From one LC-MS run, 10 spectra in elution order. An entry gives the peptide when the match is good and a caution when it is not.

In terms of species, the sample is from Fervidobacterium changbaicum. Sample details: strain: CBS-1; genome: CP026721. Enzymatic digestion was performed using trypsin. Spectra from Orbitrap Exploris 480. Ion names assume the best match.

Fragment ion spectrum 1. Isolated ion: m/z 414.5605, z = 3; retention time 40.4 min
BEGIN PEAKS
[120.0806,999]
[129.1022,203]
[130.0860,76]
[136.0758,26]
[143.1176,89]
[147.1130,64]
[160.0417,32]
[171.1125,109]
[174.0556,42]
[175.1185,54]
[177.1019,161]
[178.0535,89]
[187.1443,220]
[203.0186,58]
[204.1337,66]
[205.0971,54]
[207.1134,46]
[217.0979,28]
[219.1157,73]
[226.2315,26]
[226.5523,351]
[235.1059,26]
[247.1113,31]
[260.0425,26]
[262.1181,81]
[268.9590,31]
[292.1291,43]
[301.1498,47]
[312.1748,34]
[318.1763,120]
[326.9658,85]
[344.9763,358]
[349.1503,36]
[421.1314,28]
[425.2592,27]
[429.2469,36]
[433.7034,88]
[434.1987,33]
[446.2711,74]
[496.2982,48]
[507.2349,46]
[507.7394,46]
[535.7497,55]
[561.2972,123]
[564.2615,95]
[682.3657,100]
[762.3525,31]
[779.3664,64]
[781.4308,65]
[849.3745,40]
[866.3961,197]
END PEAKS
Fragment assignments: y1 +R at 175.1185, y2 +H at 312.1748, y3 +I at 425.2592, y4 +A at 496.2982, y6 +DA at 682.3657, y7 +V at 781.4308, a2 at 187.1443
Candidates:
* TIM[+15.9949]VVDAAIHR (0.90)
Precursor neutral mass: 1240.660 Da; Order not shown by the fragments: T1-V4, D6-A7

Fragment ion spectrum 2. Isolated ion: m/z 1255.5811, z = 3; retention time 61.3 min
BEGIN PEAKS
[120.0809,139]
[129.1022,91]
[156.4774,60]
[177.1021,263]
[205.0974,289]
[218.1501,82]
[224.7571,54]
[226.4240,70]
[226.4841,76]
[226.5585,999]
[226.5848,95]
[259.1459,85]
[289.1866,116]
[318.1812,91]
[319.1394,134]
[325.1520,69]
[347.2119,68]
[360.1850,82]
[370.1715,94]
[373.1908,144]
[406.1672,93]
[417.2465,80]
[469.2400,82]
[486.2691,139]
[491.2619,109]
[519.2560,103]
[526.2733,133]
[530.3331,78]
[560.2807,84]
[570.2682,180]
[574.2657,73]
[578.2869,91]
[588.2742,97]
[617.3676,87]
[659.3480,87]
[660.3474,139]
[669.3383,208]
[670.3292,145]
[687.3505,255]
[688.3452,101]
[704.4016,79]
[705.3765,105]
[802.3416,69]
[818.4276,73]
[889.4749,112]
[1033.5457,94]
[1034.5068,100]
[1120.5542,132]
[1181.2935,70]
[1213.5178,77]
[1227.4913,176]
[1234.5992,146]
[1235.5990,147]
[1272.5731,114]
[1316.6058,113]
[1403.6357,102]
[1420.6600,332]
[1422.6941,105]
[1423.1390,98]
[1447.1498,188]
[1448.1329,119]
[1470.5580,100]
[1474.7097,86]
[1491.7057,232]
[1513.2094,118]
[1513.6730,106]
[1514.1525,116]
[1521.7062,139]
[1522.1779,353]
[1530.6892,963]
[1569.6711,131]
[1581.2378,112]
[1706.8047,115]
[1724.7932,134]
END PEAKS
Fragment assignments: y2 +AK at 218.1501, y3 +A at 289.1866, y4 +Q at 417.2465, y5 +L at 530.3331, y6 +S at 617.3676, y7 +S at 704.4016, y8 +N at 818.4276, y9 +A at 889.4749, y11 +GS at 1033.5457, y12 +S at 1120.5542, y13 +N at 1234.5992, y15 +GE at 1420.6600, y16 +A at 1491.7057, y25^2 at 1272.5731, y31^2 at 1530.6892, b2 +GF at 205.0974, b3 +I at 318.1812, b6 +GGS at 519.2560, y1-18 at 129.1022, y15-17 at 1403.6357, y31-18^2 at 1521.7062, b7-18 at 588.2742, b8-18 at 687.3505, b32-18^2 at 1522.1779, a2 at 177.1021, a6 at 491.2619, imm. F at 120.0809, y13 13C at 1235.5990
Candidates:
* GFIGGSSVPASSSSGNNYFDKDVAGENSGSANSSLQAAK (0.90)
Precursor neutral mass: 3763.721 Da; Order not shown by the fragments: G1-F2, G4-S6, S7-V8, P9-S14, G15-V23, G25-E26, G29-S30, A38-K39

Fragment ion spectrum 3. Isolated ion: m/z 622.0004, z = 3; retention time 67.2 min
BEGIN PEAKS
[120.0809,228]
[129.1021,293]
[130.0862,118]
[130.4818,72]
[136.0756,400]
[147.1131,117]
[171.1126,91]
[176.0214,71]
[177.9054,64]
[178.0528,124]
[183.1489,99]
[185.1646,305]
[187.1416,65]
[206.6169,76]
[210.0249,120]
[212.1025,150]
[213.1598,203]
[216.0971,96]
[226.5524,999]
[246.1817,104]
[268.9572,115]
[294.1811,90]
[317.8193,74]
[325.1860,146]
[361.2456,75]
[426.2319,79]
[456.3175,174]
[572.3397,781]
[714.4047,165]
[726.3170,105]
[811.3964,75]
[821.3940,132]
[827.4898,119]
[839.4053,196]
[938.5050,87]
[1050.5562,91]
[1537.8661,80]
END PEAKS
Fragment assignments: y1 +K at 147.1131, y2 +V at 246.1817, y4 +PI at 456.3175, y6 +EE at 714.4047, y7 +L at 827.4898, b2 +IG at 171.1126, b7 at 839.4053, y1-18 at 129.1021, y1-17 at 130.0862, b7-18 at 821.3940, imm. F at 120.0809, imm. Y at 136.0756
Candidates:
* IGRYDFSPTLEEPIVK (0.90)
Precursor neutral mass: 1862.979 Da; Order not shown by the fragments: I1-G2, R3-S7, P8-T9, P13-I14

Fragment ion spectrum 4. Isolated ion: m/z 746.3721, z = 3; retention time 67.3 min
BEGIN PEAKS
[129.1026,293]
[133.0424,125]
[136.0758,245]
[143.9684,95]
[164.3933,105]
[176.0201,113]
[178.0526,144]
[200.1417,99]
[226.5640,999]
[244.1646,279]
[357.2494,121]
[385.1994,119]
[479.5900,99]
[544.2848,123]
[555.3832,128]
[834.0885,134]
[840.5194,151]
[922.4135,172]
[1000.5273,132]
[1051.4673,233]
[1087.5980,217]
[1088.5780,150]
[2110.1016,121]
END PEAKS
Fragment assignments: y2 +PK at 244.1646, y3 +L at 357.2494, y5 +VV at 555.3832, y8 +GDI at 840.5194, y10 +SC[+57.0215] at 1087.5980, y10^2 at 544.2848, b8 at 922.4135, b9 +E at 1051.4673, y1-18 at 129.1026, imm. C(cam) at 133.0424, imm. Y at 136.0758
Candidates:
* GKDTYEVEEVSC[+57.0215]GDIVVLPK (0.90)
Precursor neutral mass: 2236.094 Da; Order not shown by the fragments: G1-E8, S11-C12, G13-I15, P19-K20

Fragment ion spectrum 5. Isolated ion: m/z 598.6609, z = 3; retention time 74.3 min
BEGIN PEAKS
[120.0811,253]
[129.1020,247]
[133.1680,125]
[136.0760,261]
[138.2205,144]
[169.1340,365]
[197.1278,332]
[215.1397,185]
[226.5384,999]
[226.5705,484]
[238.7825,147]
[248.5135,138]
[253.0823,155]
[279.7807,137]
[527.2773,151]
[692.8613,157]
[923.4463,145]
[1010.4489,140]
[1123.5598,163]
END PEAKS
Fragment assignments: y8 at 923.4463, y10 +LS at 1123.5598, b2 +LT at 215.1397, y1-18 at 129.1020, b2-18 at 197.1278, imm. F at 120.0811
Candidates:
* LTPVIFLSAKGEEFDK (0.60)
Precursor neutral mass: 1792.961 Da

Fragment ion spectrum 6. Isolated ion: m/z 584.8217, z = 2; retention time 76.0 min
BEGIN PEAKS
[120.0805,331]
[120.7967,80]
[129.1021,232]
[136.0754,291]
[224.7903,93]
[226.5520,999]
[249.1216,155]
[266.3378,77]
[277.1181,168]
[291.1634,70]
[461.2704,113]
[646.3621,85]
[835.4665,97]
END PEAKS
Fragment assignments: y3 +SGK at 291.1634, y5 +GL at 461.2704, y9 at 835.4665, y1-18 at 129.1021, imm. F at 120.0805, imm. Y at 136.0754
Candidates:
* YGLGAFVGLSGK (0.90)
Precursor neutral mass: 1167.629 Da; Order not shown by the fragments: Y1-L3, G4-V7, G8-L9, S10-K12

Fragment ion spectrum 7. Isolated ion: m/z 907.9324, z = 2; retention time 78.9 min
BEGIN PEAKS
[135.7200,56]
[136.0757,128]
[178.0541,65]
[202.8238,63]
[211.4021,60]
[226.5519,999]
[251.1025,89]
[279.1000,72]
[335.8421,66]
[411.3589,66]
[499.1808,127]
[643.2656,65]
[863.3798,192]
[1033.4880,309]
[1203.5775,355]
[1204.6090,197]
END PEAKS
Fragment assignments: y8 at 863.3798, y10 +GI at 1033.4880, y12 +GL at 1203.5775, b2 +DY at 279.1000, b4 +YG at 499.1808, a2 at 251.1025, imm. Y at 136.0757
Candidates:
* DYYGIGLGISGQDDVSR (0.90)
Precursor neutral mass: 1813.850 Da; Order not shown by the fragments: D1-Y2, Y3-G4, G6-L7, G8-I9, S10-R17

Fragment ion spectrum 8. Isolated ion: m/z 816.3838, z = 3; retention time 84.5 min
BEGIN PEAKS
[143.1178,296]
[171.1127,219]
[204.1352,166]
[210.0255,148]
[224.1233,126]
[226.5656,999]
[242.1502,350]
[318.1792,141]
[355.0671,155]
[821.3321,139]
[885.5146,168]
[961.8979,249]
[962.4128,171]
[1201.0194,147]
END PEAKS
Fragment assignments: y2 +GK at 204.1352, y3 +N at 318.1792, y17^2 at 961.8979, b2 +GI at 171.1127, y7-18 at 821.3321, a2 at 143.1178
Candidates:
* GILQLLLASHDGEC[+57.0215]TTC[+57.0215]EMNGK (0.60)
Precursor neutral mass: 2446.130 Da

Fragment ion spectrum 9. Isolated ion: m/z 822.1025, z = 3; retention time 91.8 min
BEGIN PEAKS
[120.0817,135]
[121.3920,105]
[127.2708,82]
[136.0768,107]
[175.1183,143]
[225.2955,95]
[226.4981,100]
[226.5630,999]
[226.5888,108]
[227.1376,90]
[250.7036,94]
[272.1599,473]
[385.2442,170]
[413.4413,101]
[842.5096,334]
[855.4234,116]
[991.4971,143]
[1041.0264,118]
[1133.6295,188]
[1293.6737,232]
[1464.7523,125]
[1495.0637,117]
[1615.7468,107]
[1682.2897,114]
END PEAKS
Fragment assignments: y1 +R at 175.1183, y7 at 842.5096, y10 +GSF at 1133.6295, y15^2 at 855.4234, b3 +SAL at 272.1599, b4 +I at 385.2442, imm. F at 120.0817
Candidates:
* SALIVIGTDMGLC[+57.0215]GSFPTEIVKR (0.90)
Precursor neutral mass: 2463.286 Da; Order not shown by the fragments: S1-L3, V5-T8, D9-C13, G14-F16, P17-K22

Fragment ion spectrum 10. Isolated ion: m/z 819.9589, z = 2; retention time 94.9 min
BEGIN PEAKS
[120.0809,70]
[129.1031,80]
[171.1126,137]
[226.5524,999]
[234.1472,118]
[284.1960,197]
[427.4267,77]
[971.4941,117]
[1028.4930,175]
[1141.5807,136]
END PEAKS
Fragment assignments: y2 +SK at 234.1472, y9 at 971.4941, y10 +G at 1028.4930, y11 +L at 1141.5807, b2 +GI at 171.1126, b3 +L at 284.1960, y1-18 at 129.1031, imm. F at 120.0809
Candidates:
* GILLTLGGEGAYFISK (0.90)
Precursor neutral mass: 1637.903 Da; Order not shown by the fragments: G1-I2, L4-T5, G8-I14, S15-K16